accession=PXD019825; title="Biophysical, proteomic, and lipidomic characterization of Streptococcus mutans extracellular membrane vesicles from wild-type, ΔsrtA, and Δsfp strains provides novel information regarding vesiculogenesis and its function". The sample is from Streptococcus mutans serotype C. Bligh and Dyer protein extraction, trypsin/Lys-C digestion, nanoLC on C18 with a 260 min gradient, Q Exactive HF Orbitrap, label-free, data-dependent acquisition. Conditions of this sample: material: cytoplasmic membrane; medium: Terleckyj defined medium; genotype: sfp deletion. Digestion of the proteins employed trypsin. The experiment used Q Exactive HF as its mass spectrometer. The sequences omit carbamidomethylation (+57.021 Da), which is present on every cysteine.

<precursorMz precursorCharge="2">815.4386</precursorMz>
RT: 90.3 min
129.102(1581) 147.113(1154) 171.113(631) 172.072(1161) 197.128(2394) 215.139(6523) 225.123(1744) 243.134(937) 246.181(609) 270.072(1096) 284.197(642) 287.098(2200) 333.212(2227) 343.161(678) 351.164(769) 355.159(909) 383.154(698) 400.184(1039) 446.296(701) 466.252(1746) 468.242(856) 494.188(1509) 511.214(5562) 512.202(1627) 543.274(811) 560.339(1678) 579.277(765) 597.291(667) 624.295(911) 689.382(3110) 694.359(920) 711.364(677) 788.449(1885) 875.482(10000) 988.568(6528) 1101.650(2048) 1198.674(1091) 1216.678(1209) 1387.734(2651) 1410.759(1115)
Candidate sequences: {"EIGNDLLSVENLSVK": "very high"}
Chemical formula: C70H120N18O26
Theoretical neutral mass: 1628.8621 Da
Protein match: ATP-binding cassette domain-containing protein (IGS65_007565, A0AAX1K2G8)
Location: 314-328
Peaks accounted for: 147.113 y1+, 246.181 y2+, 333.212 y3+, 446.296 y4+, 560.339 y5+, 689.382 y6+, 788.449 y7+, 875.482 y8+, 988.568 y9+, 1101.650 y10+, 1216.678 y11+, 1387.734 y13+, 243.134 b2+, 129.102 y1-H2O+, 1198.674 y11-H2O+, 225.123 b2-H2O+, 511.214 b5-H2O+, 512.202 b5-NH3+, 624.295 b6-H2O+, 215.139 a2+, 171.113 internal IG, 172.072 internal GN, 287.098 internal GND, 343.161 internal NDL, 400.184 internal IGND